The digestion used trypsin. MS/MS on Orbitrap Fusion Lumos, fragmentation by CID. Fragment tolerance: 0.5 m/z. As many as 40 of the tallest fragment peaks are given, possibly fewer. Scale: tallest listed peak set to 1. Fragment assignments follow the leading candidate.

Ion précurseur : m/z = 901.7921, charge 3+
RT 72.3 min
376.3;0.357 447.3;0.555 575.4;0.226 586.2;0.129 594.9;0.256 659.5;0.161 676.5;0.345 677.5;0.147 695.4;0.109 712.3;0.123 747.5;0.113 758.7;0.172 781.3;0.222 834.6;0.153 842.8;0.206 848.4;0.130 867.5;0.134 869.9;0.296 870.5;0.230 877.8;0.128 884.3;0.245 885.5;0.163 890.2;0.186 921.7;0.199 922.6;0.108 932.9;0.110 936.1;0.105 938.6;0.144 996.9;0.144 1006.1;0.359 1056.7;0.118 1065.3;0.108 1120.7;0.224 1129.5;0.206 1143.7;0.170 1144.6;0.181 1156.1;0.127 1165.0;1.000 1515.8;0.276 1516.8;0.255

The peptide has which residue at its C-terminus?
K, lysine.

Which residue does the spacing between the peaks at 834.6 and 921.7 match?
The gap comes to 87.1. The residue that fits is serine (S), residue mass 87.0.

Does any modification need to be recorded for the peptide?
Yep: a TMT 6/10/11-plex tag on K25.

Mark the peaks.
376.3 is y1; 447.3 is y2; 575.4 is y3; 594.9 is y10^2; 659.5 is y4-NH3 or y11^2; 676.5 is y4; 677.5 is y4 13C; 695.4 is b7-NH3; 712.3 is b7; 747.5 is y5; 758.7 is b15^2; 781.3 is y13^2; 834.6 is y6; 842.8 is b17^2; 870.5 is b9; 921.7 is y7; 922.6 is y7 13C; 996.9 is y18^2; 1065.3 is b22^2; 1129.5 is b23^2; 1143.7 is b12; 1165.0 is b24^2; 1515.8 is b15; 1516.8 is b15 13C

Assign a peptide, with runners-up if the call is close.
IGENLNASASSVENEPAVSSATQAK[+229.1629] - secure, 99%

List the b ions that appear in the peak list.
b7, b9, b12, b15, b17, b22, b23 and b24.

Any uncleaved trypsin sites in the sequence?
No missed cleavages.

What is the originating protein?
Little elongation complex subunit 2 (ICE2, Q659A1), residues 51 to 75.